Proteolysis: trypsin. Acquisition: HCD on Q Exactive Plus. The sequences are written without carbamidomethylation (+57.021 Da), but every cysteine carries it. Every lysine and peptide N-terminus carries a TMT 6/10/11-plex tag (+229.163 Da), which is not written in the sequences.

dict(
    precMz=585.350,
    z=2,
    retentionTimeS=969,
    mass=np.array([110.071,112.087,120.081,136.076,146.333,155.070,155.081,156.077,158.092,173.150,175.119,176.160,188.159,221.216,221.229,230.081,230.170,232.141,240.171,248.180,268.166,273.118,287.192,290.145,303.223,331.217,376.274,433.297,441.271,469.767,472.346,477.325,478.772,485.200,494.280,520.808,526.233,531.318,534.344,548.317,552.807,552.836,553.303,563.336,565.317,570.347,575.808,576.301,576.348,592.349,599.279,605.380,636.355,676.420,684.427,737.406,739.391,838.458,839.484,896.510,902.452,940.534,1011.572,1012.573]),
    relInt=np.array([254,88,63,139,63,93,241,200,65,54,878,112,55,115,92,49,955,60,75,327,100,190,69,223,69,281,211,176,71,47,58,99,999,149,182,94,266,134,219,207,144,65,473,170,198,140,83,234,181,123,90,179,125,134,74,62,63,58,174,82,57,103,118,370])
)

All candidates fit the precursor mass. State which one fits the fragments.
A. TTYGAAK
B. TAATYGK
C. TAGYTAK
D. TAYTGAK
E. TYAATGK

E: TYAATGK. How many b and y ions does each candidate match? 3 for A, 5 for B, 3 for C, 5 for D and 11 for E.

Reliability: 99%
Matched peaks: 376.274: y1; 433.297: y2; 534.344: y3; 605.380: y4; 676.420: y5; 839.484: y6; 331.217: b1; 494.280: b2; 565.317: b3; 636.355: b4; 737.406: b5; 303.223: a1; 576.348: prec-H2O++; 136.076: Y immonium; 230.170: tag ion